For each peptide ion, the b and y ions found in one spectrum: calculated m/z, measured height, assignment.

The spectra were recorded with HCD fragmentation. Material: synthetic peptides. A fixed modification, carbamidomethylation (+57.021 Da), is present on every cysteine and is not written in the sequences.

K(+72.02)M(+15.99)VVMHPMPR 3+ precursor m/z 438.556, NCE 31
pico m/z 175.12, int. 100 "y1"
pico m/z 250.64, int. 49 "y4++"
pico m/z 272.17, int. 26 "y2"
pico m/z 273.65, int. 4 "b4++"
pico m/z 319.17, int. 25 "y5++"
pico m/z 339.17, int. 3 "b5++"
pico m/z 348.16, int. 13 "b2"
pico m/z 384.69, int. 3 "y6++"
pico m/z 403.21, int. 15 "y3"
pico m/z 434.22, int. 4 "y7++"
pico m/z 447.23, int. 11 "b3"
pico m/z 483.75, int. 18 "y8++"
pico m/z 500.26, int. 90 "y4"
pico m/z 546.30, int. 15 "b4"
pico m/z 557.27, int. 18 "y9++"
pico m/z 637.32, int. 10 "y5"
pico m/z 677.34, int. 14 "b5"
pico m/z 768.36, int. 12 "y6"
pico m/z 814.40, int. 6 "b6"
pico m/z 867.43, int. 14 "y7"
pico m/z 1042.49, int. 1 "b8"

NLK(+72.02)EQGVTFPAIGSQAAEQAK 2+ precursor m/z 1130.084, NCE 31
pico m/z 147.11, int. 2 "y1"
pico m/z 218.15, int. 6 "y2"
pico m/z 228.13, int. 7 "b2"
pico m/z 346.21, int. 5 "y3"
pico m/z 428.25, int. 43 "b3"
pico m/z 475.25, int. 4 "y4"
pico m/z 537.28, int. 2 "y11++"
pico m/z 546.29, int. 6 "y5"
pico m/z 557.29, int. 18 "b4"
pico m/z 617.33, int. 11 "y6"
pico m/z 685.35, int. 5 "b5"
pico m/z 714.38, int. 3 "b13++"
pico m/z 742.37, int. 8 "b6"
pico m/z 832.42, int. 4 "y8"
pico m/z 841.44, int. 13 "b7"
pico m/z 851.94, int. 1 "y17++"
pico m/z 889.44, int. 36 "y9"
pico m/z 942.49, int. 9 "b8"
pico m/z 1002.52, int. 11 "y10"
pico m/z 1016.52, int. 2 "y19++"
pico m/z 1021.51, int. 3 "b19++"
pico m/z 1073.56, int. 9 "y11"
pico m/z 1089.56, int. 2 "b9"
pico m/z 1170.61, int. 100 "y12"
pico m/z 1186.61, int. 2 "b10"
pico m/z 1317.68, int. 23 "y13"
pico m/z 1418.73, int. 30 "y14"
pico m/z 1517.80, int. 5 "y15"
pico m/z 1574.82, int. 14 "y16"
pico m/z 1702.88, int. 4 "y17"
pico m/z 1831.92, int. 5 "y18"

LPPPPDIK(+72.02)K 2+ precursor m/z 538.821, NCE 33
pico m/z 147.11, int. 9 "y1"
pico m/z 211.14, int. 22 "b2"
pico m/z 308.20, int. 2 "b3"
pico m/z 336.70, int. 2 "y5++"
pico m/z 347.23, int. 16 "y2"
pico m/z 385.23, int. 26 "y6++"
pico m/z 433.75, int. 32 "y7++"
pico m/z 460.31, int. 5 "y3"
pico m/z 482.28, int. 41 "y8++"
pico m/z 575.34, int. 1 "y4"
pico m/z 617.33, int. 1 "b6"
pico m/z 672.39, int. 19 "y5"
pico m/z 769.45, int. 48 "y6"
pico m/z 866.50, int. 100 "y7"
pico m/z 963.55, int. 3 "y8"

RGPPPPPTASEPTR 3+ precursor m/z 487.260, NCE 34
pico m/z 156.09, int. 13 "b3++"
pico m/z 175.12, int. 100 "y1"
pico m/z 204.62, int. 76 "b4++"
pico m/z 214.13, int. 28 "b2"
pico m/z 253.15, int. 28 "b5++"
pico m/z 301.67, int. 6 "b6++"
pico m/z 311.18, int. 83 "b3"
pico m/z 373.22, int. 22 "y3"
pico m/z 400.72, int. 3 "b8++"
pico m/z 408.24, int. 13 "b4"
pico m/z 429.72, int. 4 "y8++"
pico m/z 478.25, int. 7 "y9++"
pico m/z 502.26, int. 3 "y4"
pico m/z 505.29, int. 5 "b5"
pico m/z 526.77, int. 4 "y10++"
pico m/z 575.30, int. 4 "y11++"
pico m/z 589.29, int. 15 "y5"
pico m/z 660.33, int. 30 "y6"
pico m/z 761.38, int. 12 "y7"
pico m/z 858.43, int. 67 "y8"
pico m/z 955.48, int. 20 "y9"
pico m/z 1052.54, int. 3 "y10"